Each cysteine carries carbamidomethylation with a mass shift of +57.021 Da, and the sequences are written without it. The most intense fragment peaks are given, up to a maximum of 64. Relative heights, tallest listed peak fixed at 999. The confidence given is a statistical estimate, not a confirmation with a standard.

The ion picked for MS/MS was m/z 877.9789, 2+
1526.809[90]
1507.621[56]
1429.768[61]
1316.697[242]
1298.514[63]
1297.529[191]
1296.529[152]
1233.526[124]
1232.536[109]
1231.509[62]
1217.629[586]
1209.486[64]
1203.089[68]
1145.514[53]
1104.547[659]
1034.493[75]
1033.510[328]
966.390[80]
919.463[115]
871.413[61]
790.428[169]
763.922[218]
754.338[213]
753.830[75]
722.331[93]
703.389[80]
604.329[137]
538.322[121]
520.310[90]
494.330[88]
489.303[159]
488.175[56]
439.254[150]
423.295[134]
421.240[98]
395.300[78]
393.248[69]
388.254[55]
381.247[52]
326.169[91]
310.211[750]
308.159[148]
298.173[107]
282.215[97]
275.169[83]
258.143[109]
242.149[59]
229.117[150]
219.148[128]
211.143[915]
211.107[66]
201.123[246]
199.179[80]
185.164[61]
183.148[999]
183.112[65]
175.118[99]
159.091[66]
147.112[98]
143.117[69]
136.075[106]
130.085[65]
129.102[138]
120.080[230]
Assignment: EVPLVIANESVDTLQK - 0.99
Mods: none
Formula: C77H131N19O27
Calculated mass: 1753.9462 Da
Precursor error: -1.7 ppm
Protein's organism: Dictyostelium discoideum
Termini: one end was not made by the enzyme
Order not shown by the fragments: E1-V2
Peak identities:
1526.809[90] ?
1507.621[56] ?
1429.768[61] y13
1316.697[242] y12
1298.514[63] ?
1297.529[191] ?
1296.529[152] ?
1233.526[124] ?
1232.536[109] ?
1231.509[62] ?
1217.629[586] y11
1209.486[64] ?
1203.089[68] ?
1145.514[53] ?
1104.547[659] y10
1034.493[75] ?
1033.510[328] y9
966.390[80] ?
919.463[115] y8
871.413[61] ?
790.428[169] y7
763.922[218] y14(2+)
754.338[213] ?
753.830[75] ?
722.331[93] ?
703.389[80] y6
604.329[137] y5
538.322[121] b5
520.310[90] b5-H2O
494.330[88] int PLVIA
489.303[159] y4
488.175[56] ?
439.254[150] b4
423.295[134] int PLVI
421.240[98] b4-H2O
395.300[78] ?
393.248[69] ?
388.254[55] y3
381.247[52] ?
326.169[91] b3
310.211[750] int VPL
308.159[148] b3-H2O
298.173[107] a3
282.215[97] ?
275.169[83] y2
258.143[109] y2-NH3
242.149[59] int LQ
229.117[150] b2
219.148[128] ?
211.143[915] int PL
211.107[66] b2-H2O
201.123[246] a2
199.179[80] ?
185.164[61] ?
183.148[999] int PL-CO
183.112[65] ?
175.118[99] ?
159.091[66] ?
147.112[98] y1
143.117[69] ?
136.075[106] ?
130.085[65] y1-NH3
129.102[138] y1-H2O
120.080[230] ?

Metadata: The study covers Dictyostelium discoideum and Salmonella enterica subsp. enterica serovar Typhimurium str. 14028S. Conditions of this sample: fraction: gel slice 6. Protease: trypsin. Which instrument and fragmentation? Q Exactive and HCD.